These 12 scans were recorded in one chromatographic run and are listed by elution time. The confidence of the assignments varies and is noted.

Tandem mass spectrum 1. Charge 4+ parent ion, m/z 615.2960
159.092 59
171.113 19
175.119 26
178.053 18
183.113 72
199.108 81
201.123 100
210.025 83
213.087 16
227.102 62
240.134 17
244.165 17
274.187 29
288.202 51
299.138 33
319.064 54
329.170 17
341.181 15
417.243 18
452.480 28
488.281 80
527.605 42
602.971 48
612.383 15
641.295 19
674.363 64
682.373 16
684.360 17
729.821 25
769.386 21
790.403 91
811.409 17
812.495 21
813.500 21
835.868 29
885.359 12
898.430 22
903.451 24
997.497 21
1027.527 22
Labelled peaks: {"y1": 175.12, "y2": 288.20, "y3": 417.24, "y4": 488.28, "y5": 674.36, "b2": 199.11, "b14^2+": 729.82, "b16^2+": 835.87, "y5-NH3^2+": 329.17, "a2": 171.11, "W immonium": 159.09}
Candidates, best first:
1) TPADGKTDGQRDSEPDLWAELR selected as M+1: probable
PTMs: none
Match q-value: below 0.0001
Taxon: Salmo salar

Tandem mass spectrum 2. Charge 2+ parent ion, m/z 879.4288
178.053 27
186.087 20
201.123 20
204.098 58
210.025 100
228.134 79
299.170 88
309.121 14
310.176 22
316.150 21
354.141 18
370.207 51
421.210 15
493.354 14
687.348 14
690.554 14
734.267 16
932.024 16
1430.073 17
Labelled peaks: {"y2": 204.10, "y7": 687.35, "b2": 228.13, "b3": 299.17, "b4": 370.21, "y2-H2O": 186.09, "internal SL": 201.12}
Candidates, best first:
1) VQAAVGPMTESLGQGQGQ: probable
PTMs: none
Mass error: +0.9 ppm
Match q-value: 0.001
Taxon: Salmo salar

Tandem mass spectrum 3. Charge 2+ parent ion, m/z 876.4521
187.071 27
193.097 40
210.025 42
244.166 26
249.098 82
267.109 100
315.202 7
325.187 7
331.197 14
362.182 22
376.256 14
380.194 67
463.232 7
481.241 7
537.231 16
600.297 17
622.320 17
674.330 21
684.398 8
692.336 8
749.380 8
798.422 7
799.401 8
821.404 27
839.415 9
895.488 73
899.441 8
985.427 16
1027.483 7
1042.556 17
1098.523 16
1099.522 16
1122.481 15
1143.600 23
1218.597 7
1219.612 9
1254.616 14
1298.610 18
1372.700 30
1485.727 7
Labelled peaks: {"y6": 684.40, "y7": 798.42, "y8": 895.49, "y9": 1042.56, "y10": 1143.60, "y12": 1372.70, "b2": 267.11, "b3": 380.19, "b4": 481.24, "b2-H2O": 249.10, "b3-H2O": 362.18, "b4-H2O": 463.23, "b6-H2O": 692.34, "b7-H2O": 839.42, "internal PNI": 325.19, "internal PNIN(-17.03)D": 537.23}
Candidates, best first:
1) EHITQTFPNIN(-17.03)DLVK: uncertain
2) EHITQTFPN(-17.03)INDLVK: outside chance

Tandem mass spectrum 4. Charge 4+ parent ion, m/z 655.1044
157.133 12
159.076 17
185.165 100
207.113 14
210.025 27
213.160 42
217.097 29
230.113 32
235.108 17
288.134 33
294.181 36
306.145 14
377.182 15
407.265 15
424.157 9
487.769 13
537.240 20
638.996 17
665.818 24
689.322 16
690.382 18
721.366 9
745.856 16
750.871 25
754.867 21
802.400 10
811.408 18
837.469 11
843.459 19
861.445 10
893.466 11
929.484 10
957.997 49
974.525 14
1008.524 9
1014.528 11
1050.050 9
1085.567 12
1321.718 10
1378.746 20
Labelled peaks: {"y2": 294.18, "y3": 407.27, "y7": 837.47, "y8": 974.53, "y8^2+": 487.77, "y11": 1321.72, "y12": 1378.75, "y15^2+": 843.46, "y17^2+": 929.48, "y18^2+": 958.00, "y18^3+": 639.00, "y19^2+": 1014.53, "y20^2+": 1050.05, "y21^2+": 1085.57, "b2": 213.16, "a2": 185.17, "internal SA": 159.08, "internal FS-CO": 207.11, "internal FS-H2O": 217.10, "internal SAA": 230.11, "internal FS": 235.11, "internal FSA-H2O": 288.13, "internal FSA": 306.15, "internal FSAA": 377.18}
Candidates, best first:
1) VIFSAALGGN(+0.98)GHIGPIHHDTTLIFK selected as M+1: probable
PTMs: deamidation on N10

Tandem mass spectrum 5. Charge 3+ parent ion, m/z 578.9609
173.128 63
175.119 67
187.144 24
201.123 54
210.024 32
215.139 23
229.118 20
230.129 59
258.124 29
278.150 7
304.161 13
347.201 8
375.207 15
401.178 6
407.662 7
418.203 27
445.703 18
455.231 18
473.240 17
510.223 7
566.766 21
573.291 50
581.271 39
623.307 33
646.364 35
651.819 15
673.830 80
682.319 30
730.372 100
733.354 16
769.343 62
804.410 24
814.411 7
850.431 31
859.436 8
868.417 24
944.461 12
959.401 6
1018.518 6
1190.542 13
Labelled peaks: {"y1": 175.12, "y2": 304.16, "y3": 418.20, "y4": 581.27, "y5": 682.32, "y6": 769.34, "y7": 868.42, "y8^2+": 510.22, "y9^2+": 566.77, "y10^2+": 623.31, "y11^2+": 673.83, "y12^2+": 730.37, "y3-NH3": 401.18, "b2-H2O": 258.12, "b4-NH3": 473.24, "b7-NH3": 850.43, "prec-NH3^3+": 573.29, "internal LT-CO": 187.14, "internal LT": 215.14}
Candidates, best first:
1) QFLTLLEVSTYNER, carrying a sodium ion in place of a proton (+21.982 Da) at an undetermined site: probable

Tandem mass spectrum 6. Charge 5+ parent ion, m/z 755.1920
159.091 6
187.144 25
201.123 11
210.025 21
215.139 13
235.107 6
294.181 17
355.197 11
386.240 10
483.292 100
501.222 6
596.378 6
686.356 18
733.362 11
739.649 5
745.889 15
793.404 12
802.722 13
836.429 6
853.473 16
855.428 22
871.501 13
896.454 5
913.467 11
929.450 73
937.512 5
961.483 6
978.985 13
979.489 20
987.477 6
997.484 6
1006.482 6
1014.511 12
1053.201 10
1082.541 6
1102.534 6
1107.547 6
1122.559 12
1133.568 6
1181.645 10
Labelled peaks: {"y4": 386.24, "y5": 483.29, "y6": 596.38, "y8": 853.47, "y11": 1181.65, "y32^5+": 686.36, "b17^2+": 929.45, "b18^2+": 978.99, "b19^2+": 1014.51, "b22^3+": 802.72, "y2-NH3": 201.12, "internal IT-CO": 187.14, "internal IT": 215.14, "internal YA": 235.11, "b18^2+ isotope": 979.49}
Candidates, best first:
1) KSQLGQDVNDRITESADVASQYAISLQEQLPPAAK selected as M+1: uncertain
2) KSQLGQDVNDRITESADVASQYAISIQEQLPPAAK selected as M+1: uncertain

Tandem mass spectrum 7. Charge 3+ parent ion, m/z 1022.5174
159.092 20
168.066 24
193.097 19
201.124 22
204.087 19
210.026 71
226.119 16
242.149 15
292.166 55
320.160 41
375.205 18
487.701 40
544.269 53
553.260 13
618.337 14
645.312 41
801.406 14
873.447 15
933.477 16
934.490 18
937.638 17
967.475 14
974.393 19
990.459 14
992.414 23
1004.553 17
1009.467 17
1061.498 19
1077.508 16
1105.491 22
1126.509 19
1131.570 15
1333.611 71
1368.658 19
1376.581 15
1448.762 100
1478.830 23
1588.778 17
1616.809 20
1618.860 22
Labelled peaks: {"y5": 618.34, "y8": 933.48, "y13": 1448.76, "y15": 1618.86, "b9": 992.41, "b10": 1105.49, "b10^2+": 553.26, "b12": 1333.61, "b15": 1616.81, "b9-H2O": 974.39, "b9-H2O^2+": 487.70}
Candidates, best first:
1) NSERDATMSILDIGLPTGFIVDTDDLKK selected as M+1: probable
PTMs: none
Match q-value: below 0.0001
Taxon: Salmo salar

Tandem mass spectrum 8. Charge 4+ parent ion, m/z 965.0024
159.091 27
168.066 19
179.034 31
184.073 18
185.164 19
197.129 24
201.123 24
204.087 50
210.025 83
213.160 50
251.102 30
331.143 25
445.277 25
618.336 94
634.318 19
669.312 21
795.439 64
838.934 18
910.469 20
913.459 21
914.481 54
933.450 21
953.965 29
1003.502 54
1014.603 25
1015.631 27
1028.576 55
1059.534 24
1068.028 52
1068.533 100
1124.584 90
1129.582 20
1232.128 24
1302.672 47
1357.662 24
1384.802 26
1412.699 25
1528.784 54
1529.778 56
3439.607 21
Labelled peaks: {"y4": 445.28, "y7": 795.44, "y8": 910.47, "y16^2+": 953.97, "y17^2+": 1003.50, "y18^2+": 1068.03, "y19^2+": 1124.58, "y18-NH3^2+": 1059.53, "y18^2+ isotope": 1068.53}
Candidates, best first:
1) GEYGVTNVGKQFLTLLEVSTYNERVFDHNVANLK selected as M+2: uncertain

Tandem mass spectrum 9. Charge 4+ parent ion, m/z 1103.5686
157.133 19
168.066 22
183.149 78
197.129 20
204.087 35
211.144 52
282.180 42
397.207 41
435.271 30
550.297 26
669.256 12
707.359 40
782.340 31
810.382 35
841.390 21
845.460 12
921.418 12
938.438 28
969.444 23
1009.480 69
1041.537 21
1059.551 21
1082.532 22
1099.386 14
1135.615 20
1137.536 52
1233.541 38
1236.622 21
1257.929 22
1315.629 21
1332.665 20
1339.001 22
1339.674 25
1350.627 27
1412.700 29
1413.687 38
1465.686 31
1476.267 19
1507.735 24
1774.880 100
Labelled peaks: {"y3": 435.27, "y4": 550.30, "y6": 810.38, "y7": 938.44, "y8": 1009.48, "y9": 1137.54, "y12": 1465.69, "y15": 1774.88, "b3": 282.18, "y7-NH3": 921.42, "a2": 157.13, "internal PL-CO": 183.15, "internal PL": 211.14, "internal PLAD": 397.21}
Candidates, best first:
1) LAPLADNMQAQLKPLAENM(+15.99)QAQLKPLVDNVQAQMEDLFR selected as M+3: uncertain
2) LAPLADNM(+15.99)QAQLKPLAENMQAQLKPLVDNVQAQMEDLFR selected as M+3: outside chance
3) LAPLADN(+0.98)MQAQLKPLAENM(+15.99)QAQLKPLVDNVQAQMEDLFR selected as M+2: outside chance

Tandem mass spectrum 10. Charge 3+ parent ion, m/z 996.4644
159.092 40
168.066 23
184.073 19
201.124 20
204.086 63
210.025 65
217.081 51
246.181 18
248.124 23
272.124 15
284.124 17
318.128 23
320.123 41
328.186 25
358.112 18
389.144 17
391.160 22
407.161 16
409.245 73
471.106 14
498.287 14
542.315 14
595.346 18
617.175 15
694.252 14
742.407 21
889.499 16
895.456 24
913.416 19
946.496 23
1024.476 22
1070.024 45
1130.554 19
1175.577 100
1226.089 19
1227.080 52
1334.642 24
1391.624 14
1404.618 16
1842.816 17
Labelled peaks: {"y2": 246.18, "y3": 409.25, "y5": 595.35, "y6": 742.41, "y7": 889.50, "y8": 946.50, "y19^2+": 1175.58, "y20^2+": 1226.09, "b3": 320.12, "b4": 407.16, "b4-H2O": 389.14, "internal PDA": 284.12, "internal SET": 318.13, "W immonium": 159.09}
Candidates, best first:
1) DGFSETPDALIRNDC(+57.02)YWGFFSVYVK selected as M+1: probable
PTMs: carbamidomethylation on C15
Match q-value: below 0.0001
Taxon: Salmo salar

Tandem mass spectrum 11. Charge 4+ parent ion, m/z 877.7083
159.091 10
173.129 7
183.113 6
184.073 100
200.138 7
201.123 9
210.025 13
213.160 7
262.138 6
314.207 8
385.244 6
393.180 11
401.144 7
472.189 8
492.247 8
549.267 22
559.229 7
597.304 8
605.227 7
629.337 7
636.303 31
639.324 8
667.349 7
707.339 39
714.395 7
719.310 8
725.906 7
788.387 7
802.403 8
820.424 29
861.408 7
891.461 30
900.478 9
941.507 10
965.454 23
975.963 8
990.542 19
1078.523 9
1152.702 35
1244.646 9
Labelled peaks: {"y2": 262.14, "y3": 393.18, "y4": 492.25, "y5": 549.27, "y6": 636.30, "y7": 707.34, "y8": 820.42, "y9": 891.46, "b2": 213.16, "b3": 314.21, "b4": 385.24, "b14-H2O^2+": 725.91, "internal LS-CO": 173.13, "internal LS-H2O": 183.11, "internal LS": 201.12}
Candidates, best first:
1) VITAVGN(+0.98)TIKDILEVNEDLSSFSAVALASGVMDK: uncertain
2) VITAVGNTIKDILEVN(+0.98)EDLSSFSAVALASGVMDK: uncertain
3) VITAVGNTIKDILEVNEDLSSFSAVALASGVMDK selected as M+1: outside chance
Taxon: Salmo salar

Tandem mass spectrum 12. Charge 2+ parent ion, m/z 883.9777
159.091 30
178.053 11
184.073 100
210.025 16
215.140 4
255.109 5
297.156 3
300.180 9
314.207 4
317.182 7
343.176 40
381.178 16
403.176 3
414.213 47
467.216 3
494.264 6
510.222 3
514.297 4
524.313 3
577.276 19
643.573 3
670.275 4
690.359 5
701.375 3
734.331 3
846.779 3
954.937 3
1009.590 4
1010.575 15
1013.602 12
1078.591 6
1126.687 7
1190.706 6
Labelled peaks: {"y3": 381.18, "y4": 494.26, "b2": 343.18, "b3": 414.21, "b4": 577.28, "b5": 690.36, "y3-CH4SO": 317.18, "y9-CH4SO": 1013.60, "y10-CH4SO": 1126.69, "internal LT": 215.14, "internal LLS": 314.21, "W immonium": 159.09}
Candidates, best first:
1) (+43.01)-LWAYLTIQQLLSM(+15.99)K: uncertain

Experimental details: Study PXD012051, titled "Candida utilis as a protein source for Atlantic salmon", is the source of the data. The biological source of the sample is Salmo salar. Experimental condition: material: blood plasma. Enzyme: trypsin. The experiment used Q Exactive as its mass spectrometer.